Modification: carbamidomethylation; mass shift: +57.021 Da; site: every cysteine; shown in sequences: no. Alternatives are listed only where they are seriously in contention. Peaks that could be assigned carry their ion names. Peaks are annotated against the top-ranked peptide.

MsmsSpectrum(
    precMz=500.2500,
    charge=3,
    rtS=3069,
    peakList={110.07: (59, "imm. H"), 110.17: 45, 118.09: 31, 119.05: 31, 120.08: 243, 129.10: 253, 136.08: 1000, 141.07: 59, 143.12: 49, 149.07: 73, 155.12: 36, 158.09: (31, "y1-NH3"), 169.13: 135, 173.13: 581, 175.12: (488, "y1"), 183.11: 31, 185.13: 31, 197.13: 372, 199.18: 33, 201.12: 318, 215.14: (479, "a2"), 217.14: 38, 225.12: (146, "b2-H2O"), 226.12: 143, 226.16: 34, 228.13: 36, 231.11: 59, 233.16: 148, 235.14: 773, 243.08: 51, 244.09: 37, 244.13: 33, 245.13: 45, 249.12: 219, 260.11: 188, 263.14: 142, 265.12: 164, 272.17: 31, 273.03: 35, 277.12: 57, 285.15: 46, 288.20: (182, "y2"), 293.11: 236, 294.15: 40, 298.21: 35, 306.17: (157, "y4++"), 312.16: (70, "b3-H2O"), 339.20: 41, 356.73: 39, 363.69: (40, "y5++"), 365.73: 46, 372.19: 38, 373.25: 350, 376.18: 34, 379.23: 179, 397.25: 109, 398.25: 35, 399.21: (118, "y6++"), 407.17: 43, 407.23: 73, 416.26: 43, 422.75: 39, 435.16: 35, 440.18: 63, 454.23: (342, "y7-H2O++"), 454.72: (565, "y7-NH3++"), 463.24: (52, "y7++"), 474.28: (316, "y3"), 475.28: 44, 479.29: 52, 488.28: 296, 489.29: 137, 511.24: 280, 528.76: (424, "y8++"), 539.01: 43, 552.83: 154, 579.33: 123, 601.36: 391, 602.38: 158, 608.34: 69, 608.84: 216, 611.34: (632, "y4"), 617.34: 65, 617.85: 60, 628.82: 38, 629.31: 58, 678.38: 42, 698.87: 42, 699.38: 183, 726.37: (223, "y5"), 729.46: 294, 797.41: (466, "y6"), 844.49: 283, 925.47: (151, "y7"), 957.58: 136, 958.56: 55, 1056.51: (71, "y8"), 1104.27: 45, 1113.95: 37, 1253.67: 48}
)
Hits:
#1 ELSLMQADHWLR, 90%
Modified residues: none
Calculated mass: 1497.7398 Da
Share of listed intensity explained: 32%
Bond coverage: 8 of 11
Precursor neutral mass: 1497.728 Da

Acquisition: Species sampled: Homo sapiens. Peptide fragmentation: HCD.